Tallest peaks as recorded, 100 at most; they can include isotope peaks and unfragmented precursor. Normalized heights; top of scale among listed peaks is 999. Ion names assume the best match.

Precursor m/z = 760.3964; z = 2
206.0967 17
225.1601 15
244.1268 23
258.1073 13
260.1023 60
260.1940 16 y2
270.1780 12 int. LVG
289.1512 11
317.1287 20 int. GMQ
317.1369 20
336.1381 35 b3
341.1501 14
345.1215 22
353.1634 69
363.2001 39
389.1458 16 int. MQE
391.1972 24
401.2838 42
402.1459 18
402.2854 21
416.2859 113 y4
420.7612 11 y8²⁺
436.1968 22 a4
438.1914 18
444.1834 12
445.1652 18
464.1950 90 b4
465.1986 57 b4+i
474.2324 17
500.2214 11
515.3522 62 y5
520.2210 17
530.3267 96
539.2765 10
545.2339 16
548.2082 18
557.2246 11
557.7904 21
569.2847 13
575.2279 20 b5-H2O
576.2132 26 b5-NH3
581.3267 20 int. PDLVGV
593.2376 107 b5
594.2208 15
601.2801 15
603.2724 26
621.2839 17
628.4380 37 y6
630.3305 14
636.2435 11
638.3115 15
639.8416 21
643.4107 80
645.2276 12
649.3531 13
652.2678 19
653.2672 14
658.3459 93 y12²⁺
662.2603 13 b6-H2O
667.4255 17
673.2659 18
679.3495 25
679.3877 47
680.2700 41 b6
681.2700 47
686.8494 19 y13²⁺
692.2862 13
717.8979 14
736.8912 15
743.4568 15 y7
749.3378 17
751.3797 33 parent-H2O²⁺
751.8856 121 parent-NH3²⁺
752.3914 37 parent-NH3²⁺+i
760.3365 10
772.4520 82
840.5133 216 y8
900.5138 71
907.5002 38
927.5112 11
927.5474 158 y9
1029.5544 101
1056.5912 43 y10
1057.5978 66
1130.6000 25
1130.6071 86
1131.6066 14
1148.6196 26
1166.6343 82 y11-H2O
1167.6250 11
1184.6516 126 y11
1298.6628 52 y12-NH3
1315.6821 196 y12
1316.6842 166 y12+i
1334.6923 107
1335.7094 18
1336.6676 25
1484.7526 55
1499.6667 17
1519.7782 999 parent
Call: FGMQESPDLVGVLK - high, 90%
Modifications: none; Formula: C68H110N16O21S; Theoretical neutral mass: 1518.7752 Da; Backbone bonds with an ion: 11 of 13; Residues whose order the peaks leave open: G11-V12, L13-K14
Probable co-eluting peptide: SVGFTEQEIELLR, charge 2, m/z 760.90; its peaks: b3 244.13, b4 391.20, y3 401.28, y4 530.33, b6 621.28, y5 643.41, y6 772.45, y7 900.51, y8 1029.55, y9 1130.60, y11 1334.69

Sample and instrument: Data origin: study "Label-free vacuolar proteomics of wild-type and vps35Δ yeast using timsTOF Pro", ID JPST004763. The biological source of the sample is Saccharomyces cerevisiae. Experimental condition: strain: BY4741; material: isolated vacuoles; genotype: vps35 deletion; time: stationary phase. Protease used: trypsin. Acquisition was done on timsTOF Pro.